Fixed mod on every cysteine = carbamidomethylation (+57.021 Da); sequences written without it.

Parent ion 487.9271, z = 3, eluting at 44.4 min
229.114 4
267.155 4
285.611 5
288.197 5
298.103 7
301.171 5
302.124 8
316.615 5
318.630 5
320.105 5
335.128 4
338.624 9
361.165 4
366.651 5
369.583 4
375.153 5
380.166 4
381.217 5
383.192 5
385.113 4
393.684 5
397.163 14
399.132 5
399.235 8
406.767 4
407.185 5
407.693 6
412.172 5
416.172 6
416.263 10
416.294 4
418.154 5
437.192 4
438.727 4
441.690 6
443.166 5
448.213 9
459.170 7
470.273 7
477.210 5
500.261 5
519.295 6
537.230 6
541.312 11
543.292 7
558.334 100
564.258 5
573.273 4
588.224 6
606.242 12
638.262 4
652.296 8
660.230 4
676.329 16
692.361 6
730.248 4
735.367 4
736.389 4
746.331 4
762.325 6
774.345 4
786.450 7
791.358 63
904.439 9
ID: GKFDLDDLAAQLR (90%)
Chemical formula: C64H104N18O21
Calculated monoisotopic mass: 1460.7623 Da
Matched intensity: 48%
From protein: Signal recognition particle protein (srp, A0A0H3CCF4)
Protein's organism: Caulobacter vibrioides
Precursor neutral mass: 1460.759 Da
Residues whose order the peaks leave open: G1-D4, L5-D6, Q11-R13
Interpreted peaks: 399.235 [y3-NH3]; 416.263 [y3]; 448.213 [b4]; 459.170 [DLDD internal]; 470.273 [y4-NH3]; 541.312 [y5-NH3]; 543.292 [b5-H2O]; 558.334 [y5]; 676.329 [b6]; 786.450 [y7]; 791.358 [b7]; 904.439 [b8]

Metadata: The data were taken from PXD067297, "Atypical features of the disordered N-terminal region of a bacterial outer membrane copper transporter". Sample: Caulobacter vibrioides NA1000. Protease used: trypsin. The spectra were recorded on timsTOF Pro.